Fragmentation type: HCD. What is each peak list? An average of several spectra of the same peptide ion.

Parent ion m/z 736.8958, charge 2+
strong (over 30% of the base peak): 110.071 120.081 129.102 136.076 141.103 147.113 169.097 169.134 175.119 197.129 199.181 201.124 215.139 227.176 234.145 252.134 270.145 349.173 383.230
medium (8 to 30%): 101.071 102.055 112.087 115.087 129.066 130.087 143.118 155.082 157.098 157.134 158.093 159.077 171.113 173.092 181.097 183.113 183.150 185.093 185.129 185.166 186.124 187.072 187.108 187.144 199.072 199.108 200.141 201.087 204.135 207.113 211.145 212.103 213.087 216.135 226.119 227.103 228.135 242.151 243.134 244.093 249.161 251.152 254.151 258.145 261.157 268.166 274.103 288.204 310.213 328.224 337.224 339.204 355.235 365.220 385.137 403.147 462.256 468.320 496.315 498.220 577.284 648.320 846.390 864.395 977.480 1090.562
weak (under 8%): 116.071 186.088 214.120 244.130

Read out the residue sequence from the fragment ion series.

Precursor m/z 736.8958, charge 2+, neutral mass 1471.777 Da.

Reading the y ions from the C-terminus, with water plus a proton (19.018) as the start:
y1 147.113: +128.095 = K
y2 234.145: +87.032 = S
y3 349.173: +115.028 = D
y4 462.256: +113.083 = L/I
y5 577.284: +115.028 = D
y6 648.320: +71.036 = A
y8 864.395: +216.075 = possibly C + L/I, or D + T, or E + S (order not shown)
y9 977.480: +113.085 = L/I
y10 1090.562: +113.082 = L/I
The whole peptide (MH+) lies 382.22 above the last y ion, matching an unassigned stretch

Series: b; read from: N-terminus; start: a proton (1.007):
b2 169.097: +168.090 = possibly A + P (order not shown)
b3 270.145: +101.048 = T
b4 383.230: +113.085 = L/I
b5 496.315: +113.085 = L/I

Together the steps give [168.090 Da]TLLL[216.075 Da]ADLDSK, with each open stretch written as its mass. Any L could be I.

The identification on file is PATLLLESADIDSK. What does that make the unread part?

168.090: PA, 168.090 by calculation
216.075: ES, 216.075 by calculation
Peptide mass: 1471.777 Da (calculated).

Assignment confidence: 0.99
What each peak is: {"102.055": "imm(E)", "129.102": "y1-H2O", "130.087": "y1-NH3", "141.103": "a2", "147.113": "y1", "169.097": "b2", "216.135": "y2-H2O", "234.145": "y2", "242.151": "a3", "252.134": "b3-H2O", "270.145": "b3", "274.103": "int SAD", "310.213": "int TLL-H2O", "328.224": "int TLL", "349.173": "y3", "355.235": "a4", "365.220": "b4-H2O", "383.230": "b4", "403.147": "int ESAD", "462.256": "y4", "468.320": "a5", "496.315": "b5", "577.284": "y5", "648.320": "y6", "846.390": "y8-H2O", "864.395": "y8", "977.480": "y9", "1090.562": "y10"}